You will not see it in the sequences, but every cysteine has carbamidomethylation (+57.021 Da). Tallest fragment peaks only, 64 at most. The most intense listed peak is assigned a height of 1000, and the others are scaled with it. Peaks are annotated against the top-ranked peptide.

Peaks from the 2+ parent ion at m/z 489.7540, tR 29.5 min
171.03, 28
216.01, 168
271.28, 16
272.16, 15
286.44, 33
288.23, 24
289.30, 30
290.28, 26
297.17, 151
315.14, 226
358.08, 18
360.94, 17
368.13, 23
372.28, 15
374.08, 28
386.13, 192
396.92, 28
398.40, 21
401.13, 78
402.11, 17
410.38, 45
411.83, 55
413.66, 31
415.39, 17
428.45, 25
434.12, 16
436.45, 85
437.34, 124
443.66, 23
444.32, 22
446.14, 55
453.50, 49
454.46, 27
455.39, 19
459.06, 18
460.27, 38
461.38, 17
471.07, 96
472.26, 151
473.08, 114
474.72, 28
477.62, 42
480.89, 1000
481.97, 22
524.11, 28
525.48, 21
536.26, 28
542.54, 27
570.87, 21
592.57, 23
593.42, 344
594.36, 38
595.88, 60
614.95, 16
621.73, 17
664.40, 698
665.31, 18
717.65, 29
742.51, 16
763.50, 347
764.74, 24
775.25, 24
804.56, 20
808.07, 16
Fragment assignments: 216.01 [b2+] | 297.17 [b3-H2O+ or y5++] | 315.14 [b3+] | 386.13 [b4+] | 437.34 [y3+] | 480.89 [parent-H2O++] | 536.26 [y4+] | 542.54 [b6+] | 593.42 [y5+] | 594.36 [y5+ M+1] | 664.40 [y6+] | 665.31 [y6+ M+1] | 763.50 [y7+] | 804.56 [b8+]
ID: NTVAGVFN(+0.98)R
Confidence: 0.95
Not ruled out: none
Modifications: deamidation on N8
Mass error: +0.4 ppm
Share of listed intensity explained: 66%
Neutral mass: 977.493 Da
Order taken from the database: N1-T2, F7-N8

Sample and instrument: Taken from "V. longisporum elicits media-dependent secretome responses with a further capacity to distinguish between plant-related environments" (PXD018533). The sample was taken from Verticillium longisporum. Recorded for this sample: strain: Vl43; material: culture supernatant (exoproteome); medium: simulated xylem medium; time: 4 days in test medium after 4 days pre-culture. Proteolytic enzyme: trypsin. Instrument and fragmentation method: LTQ Orbitrap Velos, CID. MS2 resolution: low (0.5 m/z tolerance).